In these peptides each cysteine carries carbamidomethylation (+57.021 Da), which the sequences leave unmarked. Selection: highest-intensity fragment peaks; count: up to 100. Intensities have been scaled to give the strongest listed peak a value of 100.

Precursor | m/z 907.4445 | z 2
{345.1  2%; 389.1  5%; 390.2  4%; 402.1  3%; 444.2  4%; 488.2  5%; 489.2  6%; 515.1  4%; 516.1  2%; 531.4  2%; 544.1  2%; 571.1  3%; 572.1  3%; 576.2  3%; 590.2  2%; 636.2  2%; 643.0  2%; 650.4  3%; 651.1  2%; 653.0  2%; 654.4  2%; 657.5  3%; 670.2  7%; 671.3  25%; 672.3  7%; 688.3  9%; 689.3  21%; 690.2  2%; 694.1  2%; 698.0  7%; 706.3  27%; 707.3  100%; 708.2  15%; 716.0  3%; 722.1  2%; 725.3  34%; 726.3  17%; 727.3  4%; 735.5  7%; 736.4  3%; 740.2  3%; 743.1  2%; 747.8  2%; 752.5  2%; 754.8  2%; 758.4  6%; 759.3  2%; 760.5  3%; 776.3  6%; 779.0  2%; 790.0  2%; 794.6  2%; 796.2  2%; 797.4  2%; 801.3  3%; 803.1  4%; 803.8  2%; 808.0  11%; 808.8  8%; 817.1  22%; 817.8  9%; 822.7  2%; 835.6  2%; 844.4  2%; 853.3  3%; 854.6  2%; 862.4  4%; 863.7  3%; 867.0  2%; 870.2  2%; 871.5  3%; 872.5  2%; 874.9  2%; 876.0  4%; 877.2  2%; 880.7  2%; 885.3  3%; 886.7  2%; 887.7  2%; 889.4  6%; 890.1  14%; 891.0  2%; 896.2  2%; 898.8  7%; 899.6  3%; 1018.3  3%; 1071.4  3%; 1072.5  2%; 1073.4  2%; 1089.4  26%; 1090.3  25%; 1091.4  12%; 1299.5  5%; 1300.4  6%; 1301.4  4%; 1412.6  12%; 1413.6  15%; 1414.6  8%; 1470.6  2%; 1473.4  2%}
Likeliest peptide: LVEYHQM[+15.9949]TAPLIGYY
Confidence: 98%
Elemental formula: C85H124N18O24S | Precursor error: -0.7 ppm | Bonds covered: 5 of 14 | Protein match: Adenylate kinase (adk, P69442) | Protein positions: 168-182 | Species: Escherichia coli | Precursor neutral mass: 1812.874 Da
Matched peaks:
402.1 → y3+
515.1 → y4+
725.3 → y6+
1018.3 → b8+
1089.4 → b9+
1299.5 → b11+
1412.6 → b12+
817.1 → b14++
707.3 → y6-H2O+
1071.4 → b9-H2O+
808.0 → b14-H2O++
889.4 → a7+
708.2 → y6-H2O+ 13C
726.3 → y6+ 13C

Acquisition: The sample was taken from Escherichia coli. Cleaved with trypsin. Fragmentation | CID. Low-resolution MS/MS; allow 0.5 m/z on fragment masses.